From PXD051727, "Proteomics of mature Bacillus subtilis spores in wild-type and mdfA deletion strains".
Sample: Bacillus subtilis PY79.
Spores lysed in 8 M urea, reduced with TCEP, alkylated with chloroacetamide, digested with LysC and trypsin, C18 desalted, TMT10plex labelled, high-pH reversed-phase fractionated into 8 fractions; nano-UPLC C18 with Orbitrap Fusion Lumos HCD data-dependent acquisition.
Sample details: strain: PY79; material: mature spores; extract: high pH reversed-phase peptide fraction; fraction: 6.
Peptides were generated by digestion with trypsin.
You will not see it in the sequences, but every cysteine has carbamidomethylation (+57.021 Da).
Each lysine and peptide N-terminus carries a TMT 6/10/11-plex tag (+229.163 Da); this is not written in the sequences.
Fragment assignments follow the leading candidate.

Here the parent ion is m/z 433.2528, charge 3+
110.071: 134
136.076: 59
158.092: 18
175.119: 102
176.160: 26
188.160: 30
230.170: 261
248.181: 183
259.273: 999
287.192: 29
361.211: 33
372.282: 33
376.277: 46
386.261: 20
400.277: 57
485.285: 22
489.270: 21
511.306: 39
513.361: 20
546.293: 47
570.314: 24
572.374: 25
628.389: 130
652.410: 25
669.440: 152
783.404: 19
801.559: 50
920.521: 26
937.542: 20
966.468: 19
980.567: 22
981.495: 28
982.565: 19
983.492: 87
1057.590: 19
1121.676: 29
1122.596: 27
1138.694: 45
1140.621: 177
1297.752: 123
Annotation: {"y1": 175.119, "y6": 937.542, "b1": 361.211, "b2": 489.270, "b3": 546.293, "y1-NH3": 158.092, "y3-NH3": 572.374, "y6-NH3": 920.521, "precursor": 1297.752, "Imm-Y": 136.076, "intact tag": 230.170}
ID: MQGYGKR - fairly high, 90%
Modified residues: only the fixed ones | Formula: C51[13C]8H98N14[15N]2O14S | Monoisotopic mass: 1296.7378 Da | Precursor mass error: -1.0 ppm | Bond coverage: 4 of 6 | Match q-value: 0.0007 | Protein's organism: Bacillus subtilis | Order not fixed by the main ion series: Y4-K6